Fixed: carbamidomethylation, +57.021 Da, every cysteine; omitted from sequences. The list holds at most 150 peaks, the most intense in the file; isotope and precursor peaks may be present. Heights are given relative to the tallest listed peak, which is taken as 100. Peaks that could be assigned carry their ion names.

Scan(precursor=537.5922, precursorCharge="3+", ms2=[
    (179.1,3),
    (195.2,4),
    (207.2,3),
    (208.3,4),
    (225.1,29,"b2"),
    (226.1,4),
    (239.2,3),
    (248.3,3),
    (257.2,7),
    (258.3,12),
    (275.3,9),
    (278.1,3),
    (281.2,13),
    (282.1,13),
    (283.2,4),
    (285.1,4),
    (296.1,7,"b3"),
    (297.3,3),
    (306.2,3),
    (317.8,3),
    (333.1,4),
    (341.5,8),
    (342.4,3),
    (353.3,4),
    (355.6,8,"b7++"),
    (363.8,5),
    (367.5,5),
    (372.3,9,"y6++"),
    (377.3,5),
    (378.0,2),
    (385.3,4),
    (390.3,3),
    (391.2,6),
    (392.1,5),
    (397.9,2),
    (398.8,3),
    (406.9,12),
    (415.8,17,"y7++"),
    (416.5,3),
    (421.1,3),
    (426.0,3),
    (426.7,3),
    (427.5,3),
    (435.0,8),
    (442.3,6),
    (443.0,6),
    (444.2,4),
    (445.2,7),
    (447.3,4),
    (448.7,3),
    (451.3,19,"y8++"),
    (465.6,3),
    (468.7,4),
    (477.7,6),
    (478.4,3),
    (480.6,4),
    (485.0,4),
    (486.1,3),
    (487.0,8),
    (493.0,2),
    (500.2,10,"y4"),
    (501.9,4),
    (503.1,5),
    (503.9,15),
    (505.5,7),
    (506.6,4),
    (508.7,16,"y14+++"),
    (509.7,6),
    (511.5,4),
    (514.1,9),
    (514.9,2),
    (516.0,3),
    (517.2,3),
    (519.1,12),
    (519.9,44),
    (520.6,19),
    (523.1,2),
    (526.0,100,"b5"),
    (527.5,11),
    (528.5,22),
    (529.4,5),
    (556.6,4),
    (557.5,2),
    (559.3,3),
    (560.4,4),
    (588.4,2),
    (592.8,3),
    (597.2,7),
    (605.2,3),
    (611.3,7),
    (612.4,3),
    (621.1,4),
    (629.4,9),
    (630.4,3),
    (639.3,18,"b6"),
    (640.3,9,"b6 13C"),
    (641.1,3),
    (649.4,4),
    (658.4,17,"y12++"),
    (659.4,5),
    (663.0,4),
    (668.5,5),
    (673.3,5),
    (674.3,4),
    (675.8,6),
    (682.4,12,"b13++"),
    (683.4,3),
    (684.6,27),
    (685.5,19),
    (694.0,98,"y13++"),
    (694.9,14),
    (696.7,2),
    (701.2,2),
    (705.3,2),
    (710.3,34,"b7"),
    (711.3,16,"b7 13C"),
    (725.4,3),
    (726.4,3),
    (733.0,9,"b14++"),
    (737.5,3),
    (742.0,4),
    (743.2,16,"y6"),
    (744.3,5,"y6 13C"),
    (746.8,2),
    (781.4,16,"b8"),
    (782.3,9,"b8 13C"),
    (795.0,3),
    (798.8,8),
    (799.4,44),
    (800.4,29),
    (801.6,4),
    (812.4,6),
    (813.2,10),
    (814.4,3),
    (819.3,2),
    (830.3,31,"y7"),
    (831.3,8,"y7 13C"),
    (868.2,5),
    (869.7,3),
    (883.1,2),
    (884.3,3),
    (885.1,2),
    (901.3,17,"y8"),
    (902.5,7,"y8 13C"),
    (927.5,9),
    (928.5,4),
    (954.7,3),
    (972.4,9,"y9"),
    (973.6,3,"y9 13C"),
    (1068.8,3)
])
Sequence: SHAMVLAASNEDHTK
Probability correct: 0.99
Calculated monoisotopic mass: 1609.7519 Da; Precursor mass error: +1.8 ppm; Cleavages seen: 11 of 14; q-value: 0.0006; Observed mass: 1609.755 Da; Stretches of unproven order: M4-V5, N10-E11, D12-H13

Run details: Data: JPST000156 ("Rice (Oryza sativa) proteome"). Source organism: Oryza sativa. Experimental condition: material: undifferentiated cultured cells; extract: tryptic digest; fraction: IEF fraction 4. The digestion used trypsin. Mass spectrometer: LTQ Orbitrap. MS2 resolution: low (0.5 m/z tolerance).